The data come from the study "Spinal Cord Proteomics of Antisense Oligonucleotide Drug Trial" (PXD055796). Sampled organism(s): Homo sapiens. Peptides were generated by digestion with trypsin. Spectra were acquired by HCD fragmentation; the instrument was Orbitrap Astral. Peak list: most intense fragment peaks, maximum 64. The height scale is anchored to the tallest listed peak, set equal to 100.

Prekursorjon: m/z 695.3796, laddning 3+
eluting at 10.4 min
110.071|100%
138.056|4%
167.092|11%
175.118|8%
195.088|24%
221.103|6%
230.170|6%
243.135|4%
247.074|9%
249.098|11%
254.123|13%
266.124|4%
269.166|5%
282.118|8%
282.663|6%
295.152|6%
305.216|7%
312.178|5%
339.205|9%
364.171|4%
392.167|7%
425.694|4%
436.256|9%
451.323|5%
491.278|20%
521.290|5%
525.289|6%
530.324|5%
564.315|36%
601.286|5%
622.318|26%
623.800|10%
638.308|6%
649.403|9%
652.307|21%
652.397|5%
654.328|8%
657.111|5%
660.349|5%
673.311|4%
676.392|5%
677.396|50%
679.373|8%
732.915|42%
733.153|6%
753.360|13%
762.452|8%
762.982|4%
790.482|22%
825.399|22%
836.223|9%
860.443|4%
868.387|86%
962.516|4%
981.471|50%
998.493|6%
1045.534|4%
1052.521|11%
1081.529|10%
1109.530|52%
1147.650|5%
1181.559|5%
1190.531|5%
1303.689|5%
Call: [+304.2071]-MQLLLENLGNENVHR (almost certain, 99%)
Modified residues: a TMTpro tag on the N-terminus; Theoretical neutral mass: 2083.1169 Da; Explained intensity: 34%; Bonds covered: 11 of 14; Protein's organism: Homo sapiens; Observed mass: 2083.117 Da; Cleavage: one end was not made by the enzyme; Order not fixed by the main ion series: N7-L8, G9-N10, N12-V13
Identified fragments: 110.07 imm H, 677.40 b3+, 564.32 b2+, 790.48 b4+, 825.40 y7+, 1052.52 y9+, 436.26 b1+, 649.40 a3+, 175.12 y1+, 654.33 y5+, 305.22 tag ion, 295.15 y2-NH3+, 525.29 y4+, 312.18 y2+, 1181.56 y10+